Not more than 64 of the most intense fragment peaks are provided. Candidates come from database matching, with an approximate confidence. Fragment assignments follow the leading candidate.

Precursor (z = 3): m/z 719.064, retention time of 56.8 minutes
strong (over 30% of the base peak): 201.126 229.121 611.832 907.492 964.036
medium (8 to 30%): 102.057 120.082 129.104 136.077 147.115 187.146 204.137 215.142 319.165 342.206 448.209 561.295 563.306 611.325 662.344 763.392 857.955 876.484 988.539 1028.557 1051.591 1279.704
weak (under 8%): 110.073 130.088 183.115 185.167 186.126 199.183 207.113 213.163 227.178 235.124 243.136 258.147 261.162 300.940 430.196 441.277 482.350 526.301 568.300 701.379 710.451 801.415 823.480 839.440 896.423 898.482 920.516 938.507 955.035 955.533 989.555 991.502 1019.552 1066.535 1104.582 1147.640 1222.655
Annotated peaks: y1 at 147.12; y2 at 204.14; y3 at 319.17; y4 at 448.21; y5 at 561.30; y6 at 662.34; y7 at 763.39; y8 at 876.48; y9 at 991.50; y10 at 1104.58; y14++ at 801.42; y15++ at 857.96; y16++ at 907.49; y17++ at 964.04; y18++ at 1028.56; b2 at 229.12; b3 at 342.21; b4 at 441.28; b9 at 1051.59; b9++ at 526.30; b11 at 1279.70; y1-H2O at 129.10; y1-NH3 at 130.09; y2-H2O at 186.13; y4-H2O at 430.20; y16-H2O++ at 898.48; y17-H2O++ at 955.04; y18-H2O++ at 1019.55; b10-NH3 at 1147.64; a2 at 201.13; int IV-CO at 185.17; int LT-CO at 187.15; int IV at 213.16; int LT at 215.14; int EI at 243.14; int IVLR at 482.35; imm E at 102.06; y17-H2O++ 13C at 955.53
Best hit: VEIVLRPEDLDLTTIEN(+0.98)GK
Estimated probability: 0.99
PTMs: deamidation on N17 | Elemental formula: C94H159N23O34 | Calculated mass: 2154.1420 Da | Explained intensity: 76% | Bonds covered: 15 of 18 | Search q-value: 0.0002 | Precursor neutral mass: 2154.170 Da

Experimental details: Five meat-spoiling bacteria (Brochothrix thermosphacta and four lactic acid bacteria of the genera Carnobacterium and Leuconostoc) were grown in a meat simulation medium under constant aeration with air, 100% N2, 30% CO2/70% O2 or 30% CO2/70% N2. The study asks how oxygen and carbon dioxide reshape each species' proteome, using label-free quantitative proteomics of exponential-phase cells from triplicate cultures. Experimental condition: material: bacterial cells; medium: meat simulation medium; time: exponential growth phase. Proteins were cut into peptides with trypsin. Mass spectrometer Q Exactive HF-X, fragmentation HCD.